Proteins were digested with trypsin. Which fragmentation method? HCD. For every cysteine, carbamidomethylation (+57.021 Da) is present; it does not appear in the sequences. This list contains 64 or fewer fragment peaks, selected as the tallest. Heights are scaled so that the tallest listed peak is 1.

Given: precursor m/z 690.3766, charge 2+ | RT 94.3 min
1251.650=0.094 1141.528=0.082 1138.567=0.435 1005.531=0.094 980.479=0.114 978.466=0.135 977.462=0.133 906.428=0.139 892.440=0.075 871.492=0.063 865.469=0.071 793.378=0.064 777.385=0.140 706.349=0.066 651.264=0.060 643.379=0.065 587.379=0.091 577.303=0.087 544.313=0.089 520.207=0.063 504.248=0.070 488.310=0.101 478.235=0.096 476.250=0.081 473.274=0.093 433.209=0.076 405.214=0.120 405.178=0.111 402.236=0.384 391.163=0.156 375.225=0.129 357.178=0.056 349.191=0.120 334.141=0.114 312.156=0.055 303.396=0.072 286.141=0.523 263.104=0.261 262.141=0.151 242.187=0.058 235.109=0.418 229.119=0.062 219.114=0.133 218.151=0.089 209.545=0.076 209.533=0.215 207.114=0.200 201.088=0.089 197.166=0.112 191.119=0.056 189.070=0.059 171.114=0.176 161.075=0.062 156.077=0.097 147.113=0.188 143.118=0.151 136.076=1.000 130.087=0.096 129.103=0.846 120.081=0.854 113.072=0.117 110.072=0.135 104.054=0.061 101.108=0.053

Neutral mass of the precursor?
Result 1378.739 Da; calc: (m/z − 1.00728) × 2.

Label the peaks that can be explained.
147.11 [y1], 262.14 [y2], 375.23 [y3], 488.31 [y4], 587.38 [y5], 865.47 [y7], 1138.57 [y10], 1251.65 [y11], 242.19 [b2], 793.38 [b7], 892.44 [b8], 1005.53 [b9], 129.10 [y1-H2O], 130.09 [y1-NH3], 101.11 [a1], 136.08 [immonium Y]

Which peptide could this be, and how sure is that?
KISADYDVLLDK 0.99

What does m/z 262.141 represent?
Peak at m/z 262.141, assigned y2: the last 2 residues (DK), charge 1+.

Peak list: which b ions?
b2, b7, b8 and b9.